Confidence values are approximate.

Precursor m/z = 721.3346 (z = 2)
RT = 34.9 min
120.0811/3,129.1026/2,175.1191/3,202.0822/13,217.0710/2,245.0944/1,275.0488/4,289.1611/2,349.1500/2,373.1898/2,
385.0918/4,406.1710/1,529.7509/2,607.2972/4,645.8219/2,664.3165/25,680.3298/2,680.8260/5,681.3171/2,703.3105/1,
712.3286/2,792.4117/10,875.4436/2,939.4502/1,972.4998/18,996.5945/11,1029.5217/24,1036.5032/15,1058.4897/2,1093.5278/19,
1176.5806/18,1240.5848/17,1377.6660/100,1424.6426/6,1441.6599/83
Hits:
#1 SNFGPM(ox)KGGNFGGR, very strong, 99%
Modifications: oxidation on M6 | Calculated monoisotopic mass: 1440.6568 Da | Error: -1.5 ppm | Share of listed intensity explained: 60% | Backbone bonds with an ion: 9 of 13 | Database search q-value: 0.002 | Order not shown by the fragments: S1-N2, G9-F11
Assigned peaks: {"precursor": 1441.66, "y7": 664.32, "y11-CH4SO": 1029.52, "y11": 1093.53, "y10-CH4SO": 972.50, "y12": 1240.58, "y10": 1036.50, "b2": 202.08, "y8": 792.41, "y6": 607.30, "immonium F": 120.08, "y1": 175.12, "b3": 349.15, "internal PM(ox)K": 373.19, "y9-CH4SO": 875.44, "y3": 289.16, "precursor-H2O++": 712.33, "b4": 406.17, "y9": 939.45}

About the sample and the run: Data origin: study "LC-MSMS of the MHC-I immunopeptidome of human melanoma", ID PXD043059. The biological source of the sample is Homo sapiens. The sample: extract: MHC class I immunoprecipitated peptides. Peptides analyzed as is, no protease digest. Spectra from orbitrap.